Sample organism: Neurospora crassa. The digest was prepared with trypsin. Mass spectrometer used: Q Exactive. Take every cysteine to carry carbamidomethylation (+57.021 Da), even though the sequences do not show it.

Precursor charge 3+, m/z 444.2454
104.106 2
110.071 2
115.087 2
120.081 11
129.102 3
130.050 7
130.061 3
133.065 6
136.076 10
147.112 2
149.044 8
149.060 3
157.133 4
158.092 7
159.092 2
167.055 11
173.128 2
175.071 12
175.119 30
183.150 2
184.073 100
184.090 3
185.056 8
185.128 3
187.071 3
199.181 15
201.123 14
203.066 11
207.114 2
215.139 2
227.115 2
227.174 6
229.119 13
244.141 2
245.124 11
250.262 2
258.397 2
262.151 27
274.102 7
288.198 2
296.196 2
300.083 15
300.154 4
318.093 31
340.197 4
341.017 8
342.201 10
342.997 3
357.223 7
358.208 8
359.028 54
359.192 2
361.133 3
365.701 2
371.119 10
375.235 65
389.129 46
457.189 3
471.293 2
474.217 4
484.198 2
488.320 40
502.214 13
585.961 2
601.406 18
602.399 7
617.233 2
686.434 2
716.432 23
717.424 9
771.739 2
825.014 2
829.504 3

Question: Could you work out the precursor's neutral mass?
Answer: Taking the proton mass 1.00728 off the m/z and then multiplying by 3 gives 1329.714 Da.

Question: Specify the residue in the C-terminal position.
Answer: Arginine (R).

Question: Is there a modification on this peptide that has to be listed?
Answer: The answer is no.

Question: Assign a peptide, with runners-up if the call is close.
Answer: {"DSDAIIDLLLSR": "99%"}

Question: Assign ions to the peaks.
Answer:
ion	m/z
y1	175.119
y2	262.151
y3	375.235
y4	488.320
y5	601.406
y6	716.432
b2	203.066
b3	318.093
b4	389.129
b5	502.214
y1-NH3	158.092
y2-H2O	244.141
y2-NH3	245.124
y3-H2O	357.223
y3-NH3	358.208
y4-NH3	471.293
b2-H2O	185.056
b3-H2O	300.083
b4-H2O	371.119
a2	175.071
a4	361.133
a5	474.217
int(AI-CO)	157.133
int(LS-CO)	173.128
int(AI)	185.128
int(DA)	187.071
int(II-CO)	199.181
int(LS)	201.123
int(II)	227.174
int(ID)	229.119
int(SDA)	274.102
int(DAI)	300.154
int(IID)	342.201

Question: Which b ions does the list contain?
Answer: b2, b3, b4 and b5.